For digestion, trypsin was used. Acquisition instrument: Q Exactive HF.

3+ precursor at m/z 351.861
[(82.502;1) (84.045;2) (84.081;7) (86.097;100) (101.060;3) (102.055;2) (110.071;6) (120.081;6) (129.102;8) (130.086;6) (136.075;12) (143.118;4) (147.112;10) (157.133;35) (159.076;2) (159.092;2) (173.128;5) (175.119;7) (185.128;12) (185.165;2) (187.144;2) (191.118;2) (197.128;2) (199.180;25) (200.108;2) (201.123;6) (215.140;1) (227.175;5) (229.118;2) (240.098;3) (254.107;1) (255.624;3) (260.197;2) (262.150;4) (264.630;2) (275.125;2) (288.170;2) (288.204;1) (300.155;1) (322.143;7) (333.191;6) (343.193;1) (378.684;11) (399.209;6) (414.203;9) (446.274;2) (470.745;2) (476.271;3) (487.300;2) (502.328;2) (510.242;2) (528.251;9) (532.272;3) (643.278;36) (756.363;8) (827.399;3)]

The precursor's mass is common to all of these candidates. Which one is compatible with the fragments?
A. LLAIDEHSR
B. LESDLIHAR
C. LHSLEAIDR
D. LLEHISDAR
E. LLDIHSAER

Answer A: LLAIDEHSR.

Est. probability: 99%
Peak annotations: [(86.097, "imm. L/I"), (643.278, "y5"), (157.133, "internal LA-CO"), (199.180, "a2"), (185.128, "internal LA"), (378.684, "y6++"), (528.251, "y4"), (414.203, "y7++"), (756.363, "y6"), (322.143, "y5++"), (175.119, "y1"), (399.209, "y3"), (201.123, "internal ID-CO"), (110.071, "imm. H"), (227.175, "b2"), (262.150, "y2"), (255.624, "y4-H2O++"), (827.399, "y7"), (200.108, "y3++"), (84.045, "imm. E-H2O"), (470.745, "y8++"), (229.118, "internal ID"), (264.630, "y4++"), (102.055, "imm. E"), (510.242, "y4-H2O"), (300.155, "internal AID")]